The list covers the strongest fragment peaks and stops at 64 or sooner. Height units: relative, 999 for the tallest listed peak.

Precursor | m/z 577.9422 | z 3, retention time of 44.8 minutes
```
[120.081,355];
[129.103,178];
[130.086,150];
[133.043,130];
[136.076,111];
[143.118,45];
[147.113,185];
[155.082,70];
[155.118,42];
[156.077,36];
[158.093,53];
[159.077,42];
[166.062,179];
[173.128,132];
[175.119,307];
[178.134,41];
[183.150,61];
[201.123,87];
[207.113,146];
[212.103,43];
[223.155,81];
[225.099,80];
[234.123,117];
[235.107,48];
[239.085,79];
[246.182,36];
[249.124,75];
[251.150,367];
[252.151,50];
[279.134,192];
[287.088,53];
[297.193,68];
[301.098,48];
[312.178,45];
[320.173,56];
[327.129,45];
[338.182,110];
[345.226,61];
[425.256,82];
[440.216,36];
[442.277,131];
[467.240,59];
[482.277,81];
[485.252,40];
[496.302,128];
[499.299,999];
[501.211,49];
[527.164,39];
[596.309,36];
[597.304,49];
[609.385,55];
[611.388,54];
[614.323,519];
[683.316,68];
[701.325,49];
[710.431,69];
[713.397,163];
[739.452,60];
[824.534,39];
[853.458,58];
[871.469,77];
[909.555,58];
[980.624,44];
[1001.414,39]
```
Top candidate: IHSFESC[Carbamidomethyl]GTVDGPGIR
Assignment confidence: 99%
Mods: carbamidomethylation on C7 | Theoretical neutral mass: 1730.8046 Da | Matched intensity: 68% | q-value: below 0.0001 | Source protein: Pyruvate formate-lyase-activating enzyme (pflA, B4EV97) | Organism: Proteus mirabilis
Assignments:
```
[120.081,355] "imm F";
[129.103,178] "?";
[130.086,150] "?";
[133.043,130] "imm C(cam)";
[136.076,111] "?";
[143.118,45] "?";
[147.113,185] "?";
[155.082,70] "internal GP";
[155.118,42] "?";
[156.077,36] "?";
[158.093,53] "y1-NH3";
[159.077,42] "internal GT";
[166.062,179] "?";
[173.128,132] "internal TV-CO";
[175.119,307] "y1";
[178.134,41] "?";
[183.150,61] "?";
[201.123,87] "internal TV";
[207.113,146] "internal SF-CO";
[212.103,43] "internal GPG";
[223.155,81] "a2";
[225.099,80] "internal HS";
[234.123,117] "b4-H2O²⁺";
[235.107,48] "internal SF";
[239.085,79] "?";
[246.182,36] "?";
[249.124,75] "?";
[251.150,367] "b2";
[252.151,50] "?";
[279.134,192] "?";
[287.088,53] "?";
[297.193,68] "?";
[301.098,48] "?";
[312.178,45] "?";
[320.173,56] "b3-H2O";
[327.129,45] "internal DGPG";
[338.182,110] "b3";
[345.226,61] "y3";
[425.256,82] "y4-NH3";
[440.216,36] "?";
[442.277,131] "y4";
[467.240,59] "b4-H2O";
[482.277,81] "y5-NH3";
[485.252,40] "b4";
[496.302,128] "?";
[499.299,999] "y5";
[501.211,49] "b9-H2O²⁺";
[527.164,39] "?";
[596.309,36] "y6-H2O";
[597.304,49] "y6-NH3";
[609.385,55] "?";
[611.388,54] "?";
[614.323,519] "y6";
[683.316,68] "b6-H2O";
[701.325,49] "b6";
[710.431,69] "?";
[713.397,163] "y7";
[739.452,60] "?";
[824.534,39] "?";
[853.458,58] "y9-H2O";
[871.469,77] "y9";
[909.555,58] "?";
[980.624,44] "?";
[1001.414,39] "b9-H2O"
```

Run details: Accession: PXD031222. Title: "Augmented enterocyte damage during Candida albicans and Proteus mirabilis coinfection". The study's record names Candida albicans and Proteus mirabilis HI4320. Protease used: trypsin. Measurements were performed with Q Exactive HF as the instrument.